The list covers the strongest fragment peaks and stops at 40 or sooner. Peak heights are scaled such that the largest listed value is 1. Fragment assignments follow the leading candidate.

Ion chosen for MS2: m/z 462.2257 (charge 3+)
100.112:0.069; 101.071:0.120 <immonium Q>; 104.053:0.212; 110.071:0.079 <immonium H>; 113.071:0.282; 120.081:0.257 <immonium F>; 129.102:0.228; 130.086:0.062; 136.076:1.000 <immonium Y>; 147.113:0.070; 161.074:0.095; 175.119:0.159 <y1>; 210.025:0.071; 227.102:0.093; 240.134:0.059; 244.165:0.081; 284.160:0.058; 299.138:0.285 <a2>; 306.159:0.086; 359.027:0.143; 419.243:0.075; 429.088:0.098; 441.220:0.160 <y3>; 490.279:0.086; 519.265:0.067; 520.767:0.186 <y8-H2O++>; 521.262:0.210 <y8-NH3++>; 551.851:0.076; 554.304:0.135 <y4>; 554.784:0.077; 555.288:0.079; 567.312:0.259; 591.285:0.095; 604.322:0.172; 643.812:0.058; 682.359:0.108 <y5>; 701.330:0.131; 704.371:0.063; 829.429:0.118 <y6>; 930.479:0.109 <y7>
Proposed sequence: YYQTFQIHER
How sure: near certain
Mods: none; Share of listed intensity explained: 50%; Bonds covered: 6 of 9; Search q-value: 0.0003; From protein: Zinc finger protein 709 (ZNF709, Q8N972); Species: Homo sapiens; Neutral mass: 1383.655 Da; Order not fixed by the main ion series: Y1-Q3, H8-E9

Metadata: Origin (species): Homo sapiens. Experimental condition: strain: HEK293T; material: cells; genotype: FLAG-KAP1 overexpression. Proteolytic enzyme: trypsin. The measurements used Q Exactive as the mass spectrometer and HCD for fragmentation.